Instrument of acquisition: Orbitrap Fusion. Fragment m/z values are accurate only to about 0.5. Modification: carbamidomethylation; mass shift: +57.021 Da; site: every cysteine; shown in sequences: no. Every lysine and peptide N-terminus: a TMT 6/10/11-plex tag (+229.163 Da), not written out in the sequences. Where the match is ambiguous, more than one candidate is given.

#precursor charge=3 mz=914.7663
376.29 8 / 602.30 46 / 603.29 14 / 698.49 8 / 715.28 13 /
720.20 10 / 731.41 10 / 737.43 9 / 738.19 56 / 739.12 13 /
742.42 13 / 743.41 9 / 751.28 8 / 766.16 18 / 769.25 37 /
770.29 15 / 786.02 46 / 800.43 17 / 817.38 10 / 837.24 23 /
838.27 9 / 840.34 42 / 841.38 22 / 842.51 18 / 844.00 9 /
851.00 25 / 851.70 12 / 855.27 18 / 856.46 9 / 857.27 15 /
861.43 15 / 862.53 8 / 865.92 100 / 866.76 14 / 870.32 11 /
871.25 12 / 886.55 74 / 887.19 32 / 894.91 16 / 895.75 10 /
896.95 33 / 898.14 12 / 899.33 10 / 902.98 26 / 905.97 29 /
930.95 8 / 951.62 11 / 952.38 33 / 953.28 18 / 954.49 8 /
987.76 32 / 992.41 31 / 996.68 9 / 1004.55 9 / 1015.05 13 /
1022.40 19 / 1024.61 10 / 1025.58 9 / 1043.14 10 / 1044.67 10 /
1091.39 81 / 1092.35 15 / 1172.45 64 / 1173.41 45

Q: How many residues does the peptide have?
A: 20 residues in total.

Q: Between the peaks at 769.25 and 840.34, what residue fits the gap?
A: gap=71.09; residue=alanine (A); residue mass=71.04

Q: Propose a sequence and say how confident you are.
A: EEPLSEEEPCTSTAIAS(ph)PEK - very strong

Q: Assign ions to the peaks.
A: 376.29 is y1; 602.30 is y3; 603.29 is y3 iso1; 698.49 is b4; 715.28 is b10 2+; 737.43 is y11 2+; 742.42 is y5-H3PO4; 751.28 is y4-H2O; 769.25 is y4; 770.29 is y4 iso1; 786.02 is y12 2+; 800.43 is b12-H2O 2+; 840.34 is y5; 841.38 is y5 iso1; 865.92 is y14-H3PO4 2+; 886.55 is b14-H2O 2+; 952.38 is b15 2+; 987.76 is b16 2+; 1172.45 is b8; 1173.41 is b8 iso1

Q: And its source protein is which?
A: Nucleolar protein 58 (NOP58, Q9Y2X3), residues 498 to 517.

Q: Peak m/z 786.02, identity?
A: The ion at m/z 786.02 is y12 2+, corresponding to the last 12 residues (PCTSTAIASPEK), charge 2+.

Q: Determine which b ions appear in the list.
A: b4, b8, b10, b15 and b16.

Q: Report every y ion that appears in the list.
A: y1, y3, y4, y5, y11 and y12.